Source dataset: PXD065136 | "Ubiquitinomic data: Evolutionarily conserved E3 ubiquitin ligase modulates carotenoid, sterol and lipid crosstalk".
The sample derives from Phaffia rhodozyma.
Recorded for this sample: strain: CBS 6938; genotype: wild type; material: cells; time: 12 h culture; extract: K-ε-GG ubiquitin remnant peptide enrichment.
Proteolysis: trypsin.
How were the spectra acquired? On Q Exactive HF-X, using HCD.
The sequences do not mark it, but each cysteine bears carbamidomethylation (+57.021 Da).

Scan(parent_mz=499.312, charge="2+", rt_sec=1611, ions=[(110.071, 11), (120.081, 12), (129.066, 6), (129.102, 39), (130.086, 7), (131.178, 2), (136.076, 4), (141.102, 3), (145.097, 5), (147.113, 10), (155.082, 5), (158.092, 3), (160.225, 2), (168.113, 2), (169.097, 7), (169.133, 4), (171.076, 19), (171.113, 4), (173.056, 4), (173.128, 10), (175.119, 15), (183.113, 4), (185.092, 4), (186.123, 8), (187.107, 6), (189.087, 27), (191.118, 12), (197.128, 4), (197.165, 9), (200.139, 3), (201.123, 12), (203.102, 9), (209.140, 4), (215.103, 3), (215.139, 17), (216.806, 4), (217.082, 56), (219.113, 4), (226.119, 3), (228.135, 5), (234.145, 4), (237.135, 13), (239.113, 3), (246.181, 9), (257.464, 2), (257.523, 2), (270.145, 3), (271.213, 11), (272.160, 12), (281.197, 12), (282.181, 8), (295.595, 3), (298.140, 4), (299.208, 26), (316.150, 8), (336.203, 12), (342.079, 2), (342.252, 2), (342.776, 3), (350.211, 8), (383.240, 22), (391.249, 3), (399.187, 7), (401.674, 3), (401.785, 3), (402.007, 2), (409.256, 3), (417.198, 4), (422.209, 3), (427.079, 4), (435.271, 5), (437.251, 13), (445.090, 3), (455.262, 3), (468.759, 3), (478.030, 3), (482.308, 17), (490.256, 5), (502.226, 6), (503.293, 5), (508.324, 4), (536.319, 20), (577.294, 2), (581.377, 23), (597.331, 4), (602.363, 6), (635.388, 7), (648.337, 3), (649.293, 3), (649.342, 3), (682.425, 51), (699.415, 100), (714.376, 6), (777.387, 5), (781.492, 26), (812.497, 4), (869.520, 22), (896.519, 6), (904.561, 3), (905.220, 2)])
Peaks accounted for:
175.119 → y_1 +R
503.293 → y_4 +TVQ
602.363 → y_5 +V
699.415 → y_6 +P
350.211 → y_6++
812.497 → y_7 +I
869.520 → y_8 +G
186.123 → b_2 +KG
299.208 → b_3 +I
158.092 → y_1-NH3
168.113 → b_2-H2O
169.097 → b_2-NH3
281.197 → b_3-H2O
282.181 → b_3-NH3
271.213 → a_3
Best match: KGIPVTVQR
Estimated confidence: 99%
Mods: none; Elemental formula: C44H80N14O12; Cleavages seen: 6 of 8; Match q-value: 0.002; From protein: Carbon-nitrogen hydrolase (A0A0F7SW05); Location: 286-294; Organism: Phaffia rhodozyma
Probably mixed in: TDVTVVHVK (2+), giving y_1 147.113, b_2 217.082, y_2 246.181, b_3 316.150, y_3 383.240, b_4 417.198, y_4 482.308, y_5 581.377, y_6 682.425, y_7 781.492, y_8 896.519